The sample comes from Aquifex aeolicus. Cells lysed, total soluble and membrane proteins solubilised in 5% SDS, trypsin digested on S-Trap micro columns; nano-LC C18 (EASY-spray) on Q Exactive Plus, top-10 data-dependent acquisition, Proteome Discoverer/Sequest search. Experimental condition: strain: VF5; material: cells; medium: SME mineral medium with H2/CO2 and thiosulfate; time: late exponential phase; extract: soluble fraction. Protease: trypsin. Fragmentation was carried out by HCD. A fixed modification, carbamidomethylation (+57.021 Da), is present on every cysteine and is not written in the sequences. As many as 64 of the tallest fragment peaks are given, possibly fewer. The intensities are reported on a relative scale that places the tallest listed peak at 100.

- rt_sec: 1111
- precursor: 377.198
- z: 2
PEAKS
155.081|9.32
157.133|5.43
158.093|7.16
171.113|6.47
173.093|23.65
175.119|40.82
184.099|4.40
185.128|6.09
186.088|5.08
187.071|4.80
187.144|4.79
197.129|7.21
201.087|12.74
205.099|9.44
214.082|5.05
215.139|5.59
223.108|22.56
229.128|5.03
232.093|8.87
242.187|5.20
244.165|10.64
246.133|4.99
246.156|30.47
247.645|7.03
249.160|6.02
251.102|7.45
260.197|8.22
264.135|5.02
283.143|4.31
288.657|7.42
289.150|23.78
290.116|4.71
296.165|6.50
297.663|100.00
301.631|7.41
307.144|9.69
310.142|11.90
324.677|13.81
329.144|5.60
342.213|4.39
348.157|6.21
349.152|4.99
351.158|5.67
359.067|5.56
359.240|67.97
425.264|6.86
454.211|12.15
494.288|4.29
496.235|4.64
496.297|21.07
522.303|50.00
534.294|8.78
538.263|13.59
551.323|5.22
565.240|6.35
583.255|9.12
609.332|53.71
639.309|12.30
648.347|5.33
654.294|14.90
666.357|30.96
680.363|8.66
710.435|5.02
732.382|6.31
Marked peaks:
ion	m/z
y1 +R	175.119
y2 +A	246.156
y3 +L	359.240
y4 +Y	522.303
y5 +S	609.332
y6 +G	666.357
b3 +SGS	232.093
y1-NH3	158.093
y2-NH3	229.128
y3-NH3	342.213
y5-H2O++	296.165
y6-H2O	648.347
y6-H2O++	324.677
b3-H2O	214.082
Possible sequences:
#1 SGSYLAR - confident, 99%
Molecular formula: C32H52N10O11 | Calculated mass: 752.3817 Da | Source protein: S-adenosylmethionine synthase (metK, O67222) | Protein's organism: Aquifex aeolicus